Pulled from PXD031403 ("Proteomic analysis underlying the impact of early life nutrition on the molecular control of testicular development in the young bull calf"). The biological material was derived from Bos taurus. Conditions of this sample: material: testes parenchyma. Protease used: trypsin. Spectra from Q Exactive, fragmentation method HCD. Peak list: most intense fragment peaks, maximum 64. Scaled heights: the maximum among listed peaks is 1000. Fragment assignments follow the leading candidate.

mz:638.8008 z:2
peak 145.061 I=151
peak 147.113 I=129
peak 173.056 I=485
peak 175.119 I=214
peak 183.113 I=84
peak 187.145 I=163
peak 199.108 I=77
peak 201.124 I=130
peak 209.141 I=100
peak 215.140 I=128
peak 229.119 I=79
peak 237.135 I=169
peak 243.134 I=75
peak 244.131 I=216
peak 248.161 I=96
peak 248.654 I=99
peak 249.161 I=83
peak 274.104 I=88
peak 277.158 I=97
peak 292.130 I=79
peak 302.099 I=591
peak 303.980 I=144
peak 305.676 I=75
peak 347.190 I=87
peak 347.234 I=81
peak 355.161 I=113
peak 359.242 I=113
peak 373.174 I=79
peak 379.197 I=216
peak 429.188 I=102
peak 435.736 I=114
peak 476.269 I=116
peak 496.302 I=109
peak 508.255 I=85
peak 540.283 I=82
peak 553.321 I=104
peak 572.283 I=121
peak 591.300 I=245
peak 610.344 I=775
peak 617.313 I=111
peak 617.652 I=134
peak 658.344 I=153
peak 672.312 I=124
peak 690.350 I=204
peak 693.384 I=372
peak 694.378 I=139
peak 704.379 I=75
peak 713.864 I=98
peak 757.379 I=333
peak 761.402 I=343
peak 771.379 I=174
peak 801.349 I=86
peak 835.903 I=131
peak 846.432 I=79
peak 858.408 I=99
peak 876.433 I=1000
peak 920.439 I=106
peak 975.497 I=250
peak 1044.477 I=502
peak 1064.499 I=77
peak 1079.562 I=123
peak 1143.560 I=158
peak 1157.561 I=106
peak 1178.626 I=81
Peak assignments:
ion	m/z
y1	147.113
y2	248.161
y3	347.234
y4	476.269
y5	591.300
y6	704.379
y7	761.402
y8	876.433
y9	975.497
b2	173.056
b3	302.099
a2	145.061
a3	274.104
Top hit: GDEVDGIDEVTK
Reliability: 99%
Molecular formula: C52H85N13O24; Calculated mass: 1275.5830 Da; Mass error: +3.1 ppm; Explained intensity: 33%; Backbone bonds with an ion: 10 of 11; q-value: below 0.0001; Source protein: Poly [ADP-ribose] polymerase 1 (PARP1, P18493); Protein positions: 213-224; Protein's organism: Bos taurus; Neutral mass: 1275.587 Da